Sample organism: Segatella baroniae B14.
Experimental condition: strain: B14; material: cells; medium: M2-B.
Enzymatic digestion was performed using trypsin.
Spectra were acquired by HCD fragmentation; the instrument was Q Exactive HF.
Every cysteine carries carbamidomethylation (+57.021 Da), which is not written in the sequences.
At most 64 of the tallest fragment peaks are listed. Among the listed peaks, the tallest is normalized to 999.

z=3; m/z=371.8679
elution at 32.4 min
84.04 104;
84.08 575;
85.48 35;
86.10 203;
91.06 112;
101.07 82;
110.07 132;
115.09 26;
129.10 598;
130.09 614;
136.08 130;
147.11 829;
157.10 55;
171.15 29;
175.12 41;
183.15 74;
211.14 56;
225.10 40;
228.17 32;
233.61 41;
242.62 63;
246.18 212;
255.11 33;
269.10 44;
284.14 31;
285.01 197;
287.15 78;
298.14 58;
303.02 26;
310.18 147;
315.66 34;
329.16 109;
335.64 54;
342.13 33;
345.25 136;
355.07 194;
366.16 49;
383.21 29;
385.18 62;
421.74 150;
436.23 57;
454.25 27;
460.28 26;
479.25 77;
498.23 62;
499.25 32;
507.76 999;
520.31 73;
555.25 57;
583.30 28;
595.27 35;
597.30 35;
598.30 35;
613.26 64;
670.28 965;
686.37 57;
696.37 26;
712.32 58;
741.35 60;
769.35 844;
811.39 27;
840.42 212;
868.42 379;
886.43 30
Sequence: VGDRPEDVVK, secure
Modified residues: none
Formula: C47H80N14O17
Monoisotopic mass: 1112.5826 Da
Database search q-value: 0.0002
Protein's organism: Segatella baroniae
Neutral mass: 1112.582 Da
Order taken from the database: P5-E6
Ion assignments: {"imm E-H2O": 84.04, "imm K-NH3": 84.08, "a2": 129.10, "y1-NH3": 130.09, "y1": 147.11, "b2": 157.10, "y2-H2O": 228.17, "y2": 246.18, "internal GDR": 329.16, "internal PED": 342.13, "y3": 345.25, "b7++": 385.18, "y7++": 421.74, "y4": 460.28, "y8++": 479.25, "internal DRPE": 498.23, "y9-NH3++": 499.25, "y9++": 507.76, "y6": 686.37, "a7": 741.35, "b7": 769.35, "a8": 840.42, "b8": 868.42}